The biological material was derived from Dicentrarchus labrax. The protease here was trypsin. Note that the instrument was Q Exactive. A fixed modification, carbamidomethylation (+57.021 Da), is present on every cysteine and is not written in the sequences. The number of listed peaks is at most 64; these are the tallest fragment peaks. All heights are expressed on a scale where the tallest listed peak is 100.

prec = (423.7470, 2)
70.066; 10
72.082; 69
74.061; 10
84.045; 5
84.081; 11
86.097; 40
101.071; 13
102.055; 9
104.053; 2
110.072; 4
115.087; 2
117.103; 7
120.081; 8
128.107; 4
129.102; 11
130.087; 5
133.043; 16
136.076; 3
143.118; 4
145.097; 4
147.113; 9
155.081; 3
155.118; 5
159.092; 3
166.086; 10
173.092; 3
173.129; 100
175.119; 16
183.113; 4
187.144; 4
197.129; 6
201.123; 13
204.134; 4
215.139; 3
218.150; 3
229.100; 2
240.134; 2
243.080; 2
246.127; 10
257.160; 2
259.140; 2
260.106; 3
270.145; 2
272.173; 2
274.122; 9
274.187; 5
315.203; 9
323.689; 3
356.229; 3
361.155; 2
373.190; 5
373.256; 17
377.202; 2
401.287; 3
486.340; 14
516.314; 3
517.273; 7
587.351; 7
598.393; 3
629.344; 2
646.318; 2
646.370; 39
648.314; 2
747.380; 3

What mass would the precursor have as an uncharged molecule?
The calculation (m/z − 1.00728) × 2 returns 845.479 Da.

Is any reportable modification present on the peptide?
No, nothing to report.

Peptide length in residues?
7 residues in total.

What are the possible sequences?
TVCIVVR, probability 99%

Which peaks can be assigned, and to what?
immonium V = 72.08; a1+ = 74.06; immonium L/I = 86.10; immonium C(cam) = 133.04; a2+ = 173.13; y1+ = 175.12; b2-H2O+ = 183.11; b2+ = 201.12; int(CI-CO) = 246.13; y2-NH3+ = 257.16; int(CI) = 274.12; y2+ = 274.19; y5++ = 323.69; y3-NH3+ = 356.23; b3+ = 361.16; int(VCI) = 373.19; y3+ = 373.26; y4+ = 486.34; y5-NH3+ = 629.34; y5+ = 646.37
Probably co-isolated: VCADLIR, 2+, precursor 423.73. Ions: b2+ = 260.11; y3+ = 401.29; y4+ = 516.31; y5+ = 587.35; y6+ = 747.38